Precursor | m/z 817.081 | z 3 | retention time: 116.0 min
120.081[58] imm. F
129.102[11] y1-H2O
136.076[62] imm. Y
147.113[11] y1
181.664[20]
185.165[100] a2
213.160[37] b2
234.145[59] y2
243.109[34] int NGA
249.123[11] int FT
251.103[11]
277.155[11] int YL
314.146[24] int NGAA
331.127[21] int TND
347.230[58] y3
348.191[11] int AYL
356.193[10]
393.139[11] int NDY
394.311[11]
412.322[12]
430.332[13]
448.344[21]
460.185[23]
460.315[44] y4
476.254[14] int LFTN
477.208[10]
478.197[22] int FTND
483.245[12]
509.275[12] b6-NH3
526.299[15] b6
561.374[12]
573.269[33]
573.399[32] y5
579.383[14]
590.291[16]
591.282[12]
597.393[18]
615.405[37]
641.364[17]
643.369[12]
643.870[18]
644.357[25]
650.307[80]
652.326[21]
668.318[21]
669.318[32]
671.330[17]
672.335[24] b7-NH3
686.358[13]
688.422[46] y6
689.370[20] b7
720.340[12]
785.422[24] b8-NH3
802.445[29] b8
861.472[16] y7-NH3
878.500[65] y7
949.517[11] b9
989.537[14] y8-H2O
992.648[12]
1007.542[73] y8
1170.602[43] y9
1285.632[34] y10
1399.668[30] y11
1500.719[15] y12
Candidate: LVNGAAYLFTNDYEW[+3.9949]DLLLSK
P(correct): 90%
Alternative assignments: -
Mods: oxidation to kynurenine on W15
Explained intensity: 66%
Protein match: Adenosine kinase (adoK, P9WID5)
Residues: 185-205
Order taken from the database: L1-V2, N3-A6

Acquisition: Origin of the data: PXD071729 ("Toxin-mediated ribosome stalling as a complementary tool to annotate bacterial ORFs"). Species sampled: Mycobacterium tuberculosis H37Rv. Cleaved with trypsin. Acquisition was done on Orbitrap Eclipse.